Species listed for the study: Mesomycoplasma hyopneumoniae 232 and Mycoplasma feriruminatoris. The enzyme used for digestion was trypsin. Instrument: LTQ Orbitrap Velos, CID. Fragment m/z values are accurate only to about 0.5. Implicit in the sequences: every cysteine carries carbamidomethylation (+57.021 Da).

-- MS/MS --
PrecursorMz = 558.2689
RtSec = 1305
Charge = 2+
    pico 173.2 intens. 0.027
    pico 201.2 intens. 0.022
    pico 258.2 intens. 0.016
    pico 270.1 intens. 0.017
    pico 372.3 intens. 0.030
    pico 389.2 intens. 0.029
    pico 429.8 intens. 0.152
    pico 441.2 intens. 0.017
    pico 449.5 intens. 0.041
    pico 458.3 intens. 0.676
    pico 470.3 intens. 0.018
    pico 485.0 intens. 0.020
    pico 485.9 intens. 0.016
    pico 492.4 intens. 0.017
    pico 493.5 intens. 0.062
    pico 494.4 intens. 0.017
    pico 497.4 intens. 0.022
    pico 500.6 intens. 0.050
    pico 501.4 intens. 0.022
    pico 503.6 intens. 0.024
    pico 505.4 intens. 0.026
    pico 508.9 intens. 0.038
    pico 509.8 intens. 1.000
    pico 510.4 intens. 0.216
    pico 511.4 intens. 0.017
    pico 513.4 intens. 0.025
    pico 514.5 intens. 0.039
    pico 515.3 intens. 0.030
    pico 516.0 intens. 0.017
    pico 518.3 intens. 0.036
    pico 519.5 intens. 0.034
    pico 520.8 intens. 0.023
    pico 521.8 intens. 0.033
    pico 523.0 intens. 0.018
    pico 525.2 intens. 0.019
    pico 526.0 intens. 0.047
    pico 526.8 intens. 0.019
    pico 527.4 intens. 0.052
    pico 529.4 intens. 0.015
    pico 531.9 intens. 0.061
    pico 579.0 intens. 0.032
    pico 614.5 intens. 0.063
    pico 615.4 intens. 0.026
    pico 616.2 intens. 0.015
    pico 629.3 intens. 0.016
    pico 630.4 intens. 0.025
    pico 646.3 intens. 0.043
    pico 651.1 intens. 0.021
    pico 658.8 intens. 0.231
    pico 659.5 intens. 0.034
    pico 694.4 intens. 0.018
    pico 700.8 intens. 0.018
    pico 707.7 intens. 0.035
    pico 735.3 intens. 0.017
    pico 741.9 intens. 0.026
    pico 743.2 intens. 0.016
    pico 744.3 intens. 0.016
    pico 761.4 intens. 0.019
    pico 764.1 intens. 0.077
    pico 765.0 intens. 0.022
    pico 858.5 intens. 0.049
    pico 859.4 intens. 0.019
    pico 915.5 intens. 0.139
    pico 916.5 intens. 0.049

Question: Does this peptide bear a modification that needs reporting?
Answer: No.

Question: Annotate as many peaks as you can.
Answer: y3+ at 389.2, y4+ at 518.3, y5+ at 646.3, y7+ at 858.5, y7++ at 429.8, y8+ at 915.5, y8++ at 458.3, b2+ at 201.2, a2+ at 173.2, y7+ isotope at 859.4, y8+ isotope at 916.5

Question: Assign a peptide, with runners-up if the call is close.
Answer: SLGPDQENQK (99%)

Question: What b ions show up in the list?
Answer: b2.

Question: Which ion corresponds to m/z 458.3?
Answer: mz=458.3; ion=y8++; description=the last 8 residues (GPDQENQK), charge 2+

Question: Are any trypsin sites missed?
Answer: No, none.

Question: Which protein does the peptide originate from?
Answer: Methionine aminopeptidase (map, Q601J3, Mesomycoplasma hyopneumoniae), residues 111 to 120.